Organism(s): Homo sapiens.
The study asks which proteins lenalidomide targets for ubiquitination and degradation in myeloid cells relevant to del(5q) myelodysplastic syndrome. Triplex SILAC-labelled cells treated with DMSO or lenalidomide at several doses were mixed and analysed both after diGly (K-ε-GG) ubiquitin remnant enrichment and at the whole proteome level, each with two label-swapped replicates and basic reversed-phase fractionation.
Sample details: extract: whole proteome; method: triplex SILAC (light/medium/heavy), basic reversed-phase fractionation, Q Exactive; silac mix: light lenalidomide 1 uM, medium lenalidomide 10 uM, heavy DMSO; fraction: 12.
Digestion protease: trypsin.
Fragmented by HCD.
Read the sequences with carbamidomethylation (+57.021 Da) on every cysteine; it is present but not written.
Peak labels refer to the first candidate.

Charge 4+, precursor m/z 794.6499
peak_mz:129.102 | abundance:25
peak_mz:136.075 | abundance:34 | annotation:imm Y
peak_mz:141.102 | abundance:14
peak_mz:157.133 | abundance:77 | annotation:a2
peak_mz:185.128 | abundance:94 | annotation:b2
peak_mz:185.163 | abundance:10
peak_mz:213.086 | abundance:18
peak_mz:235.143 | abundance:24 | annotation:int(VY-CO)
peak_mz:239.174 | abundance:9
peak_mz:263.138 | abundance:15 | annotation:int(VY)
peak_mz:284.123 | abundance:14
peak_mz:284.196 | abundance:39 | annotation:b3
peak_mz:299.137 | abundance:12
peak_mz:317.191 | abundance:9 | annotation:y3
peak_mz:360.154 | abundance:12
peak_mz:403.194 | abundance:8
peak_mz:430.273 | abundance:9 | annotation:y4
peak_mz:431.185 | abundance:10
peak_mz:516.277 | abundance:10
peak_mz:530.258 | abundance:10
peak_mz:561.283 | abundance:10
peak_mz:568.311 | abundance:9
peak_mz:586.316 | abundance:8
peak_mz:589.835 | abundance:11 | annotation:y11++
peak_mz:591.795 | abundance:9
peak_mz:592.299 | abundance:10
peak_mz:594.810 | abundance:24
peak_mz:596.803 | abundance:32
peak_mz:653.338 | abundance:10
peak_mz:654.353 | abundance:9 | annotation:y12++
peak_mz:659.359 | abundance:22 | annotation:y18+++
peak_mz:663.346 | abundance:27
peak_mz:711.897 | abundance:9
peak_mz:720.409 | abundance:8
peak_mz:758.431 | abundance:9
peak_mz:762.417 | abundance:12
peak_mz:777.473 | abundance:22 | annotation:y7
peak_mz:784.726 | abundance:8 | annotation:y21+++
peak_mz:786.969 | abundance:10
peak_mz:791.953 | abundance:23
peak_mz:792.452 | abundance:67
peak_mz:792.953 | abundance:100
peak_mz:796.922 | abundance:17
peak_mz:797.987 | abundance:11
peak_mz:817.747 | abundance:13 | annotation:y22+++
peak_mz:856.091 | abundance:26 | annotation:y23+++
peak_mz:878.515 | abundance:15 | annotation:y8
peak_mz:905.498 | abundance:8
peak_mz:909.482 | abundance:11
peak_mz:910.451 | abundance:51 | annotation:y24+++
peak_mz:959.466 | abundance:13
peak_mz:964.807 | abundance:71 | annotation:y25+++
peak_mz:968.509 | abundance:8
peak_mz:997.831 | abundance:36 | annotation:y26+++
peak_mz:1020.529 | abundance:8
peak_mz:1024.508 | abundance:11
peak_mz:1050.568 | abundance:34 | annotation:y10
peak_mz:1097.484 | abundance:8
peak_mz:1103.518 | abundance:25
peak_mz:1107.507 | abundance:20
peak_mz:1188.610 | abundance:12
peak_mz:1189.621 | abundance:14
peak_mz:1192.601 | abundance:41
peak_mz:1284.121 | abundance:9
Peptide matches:
1. ALVYYDVESCRLDIGNEKGDTPLHIAAR (99%)
Theoretical neutral mass: 3174.5768 Da
Error: -2.0 ppm
Explained intensity: 45%
Organism: Homo sapiens
Measured neutral mass: 3174.570 Da